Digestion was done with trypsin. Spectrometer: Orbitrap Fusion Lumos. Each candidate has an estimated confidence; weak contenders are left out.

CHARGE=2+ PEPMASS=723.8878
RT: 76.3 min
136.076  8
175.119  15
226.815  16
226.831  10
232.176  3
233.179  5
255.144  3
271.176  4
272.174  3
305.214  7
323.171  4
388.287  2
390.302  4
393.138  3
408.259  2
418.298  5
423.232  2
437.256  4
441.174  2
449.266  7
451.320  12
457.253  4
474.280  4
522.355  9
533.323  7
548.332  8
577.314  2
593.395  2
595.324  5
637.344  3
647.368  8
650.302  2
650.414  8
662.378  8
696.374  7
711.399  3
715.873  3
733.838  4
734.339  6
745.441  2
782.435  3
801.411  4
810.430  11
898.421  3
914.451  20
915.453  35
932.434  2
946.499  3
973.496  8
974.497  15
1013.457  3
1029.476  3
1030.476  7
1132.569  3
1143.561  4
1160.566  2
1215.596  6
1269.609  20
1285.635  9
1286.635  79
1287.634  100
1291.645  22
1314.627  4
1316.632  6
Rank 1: (tmtpro)-IDNYYWLR
Match confidence: confident, 99%
Not ruled out: nothing close
PTMs: a TMTpro tag on the N-terminus
Calculated monoisotopic mass: 1445.7628 Da
Mass error: -1.2 ppm
Intensity explained: 19%
Bonds covered: 6 of 7
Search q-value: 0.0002
Residues whose order the peaks leave open: W6-L7
Interpreted peaks: {"imm Y": 136.076, "y1": 175.119, "y2-NH3": 271.176, "whole tag": 305.214, "a1": 390.302, "b1": 418.298, "y3-NH3": 457.253, "y3": 474.280, "b2": 533.323, "y4": 637.344, "b3": 647.368, "a4": 782.435, "b4": 810.430, "y6": 914.451, "b5": 973.496, "y7": 1029.476}